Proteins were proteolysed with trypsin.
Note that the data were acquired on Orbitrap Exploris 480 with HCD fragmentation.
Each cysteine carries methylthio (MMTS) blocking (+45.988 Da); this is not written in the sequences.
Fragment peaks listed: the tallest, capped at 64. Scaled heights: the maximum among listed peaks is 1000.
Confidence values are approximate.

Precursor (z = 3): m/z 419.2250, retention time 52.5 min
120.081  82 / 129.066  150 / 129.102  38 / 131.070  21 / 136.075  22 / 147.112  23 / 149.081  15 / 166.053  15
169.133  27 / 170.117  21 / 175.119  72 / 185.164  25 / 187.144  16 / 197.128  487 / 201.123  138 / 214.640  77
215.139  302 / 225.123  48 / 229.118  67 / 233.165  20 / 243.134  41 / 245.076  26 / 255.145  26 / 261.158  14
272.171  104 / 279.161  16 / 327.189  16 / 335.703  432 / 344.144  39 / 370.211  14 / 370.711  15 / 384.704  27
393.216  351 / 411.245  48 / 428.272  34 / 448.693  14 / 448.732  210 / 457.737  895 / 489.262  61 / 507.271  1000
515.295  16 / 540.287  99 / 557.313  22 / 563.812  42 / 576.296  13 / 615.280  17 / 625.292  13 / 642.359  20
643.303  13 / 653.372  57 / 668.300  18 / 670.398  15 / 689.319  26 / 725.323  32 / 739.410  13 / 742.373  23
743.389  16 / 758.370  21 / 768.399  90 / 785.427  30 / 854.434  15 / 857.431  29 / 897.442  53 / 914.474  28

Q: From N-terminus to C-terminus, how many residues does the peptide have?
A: 10 residues.

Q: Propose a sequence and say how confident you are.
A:
  EIVEDLERPR (firm)

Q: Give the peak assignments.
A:
175.119  y1+
201.123  internal-VE-CO
214.640  y3++
215.139  a2+
225.123  b2-H2O+
229.118  internal-VE
243.134  b2+
245.076  internal-ED
255.145  y2-NH3+
272.171  y2+
279.161  y4++
327.189  y5-NH3++
335.703  y5++
344.144  internal-VED
384.704  y6-NH3++
393.216  y6++
411.245  y3-NH3+
428.272  y3+
448.732  y7-H2O++
457.737  y7++
507.271  y8++
540.287  y4-NH3+
557.313  y4+
563.812  y9++
653.372  y5-NH3+
670.398  y5+
768.399  y6-NH3+
785.427  y6+
897.442  y7-NH3+
914.474  y7+

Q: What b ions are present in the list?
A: b2.

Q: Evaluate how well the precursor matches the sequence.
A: Referenced to the computed m/z of 419.2262, the error is -2.9 ppm.

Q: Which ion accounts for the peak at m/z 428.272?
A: m/z: 428.272 | Ion: y3+ | Description: the last 3 residues (RPR), charge 1+

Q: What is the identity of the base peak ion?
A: m/z 507.271 is identified as y8++, representing the last 8 residues (VEDLERPR), charge 2+.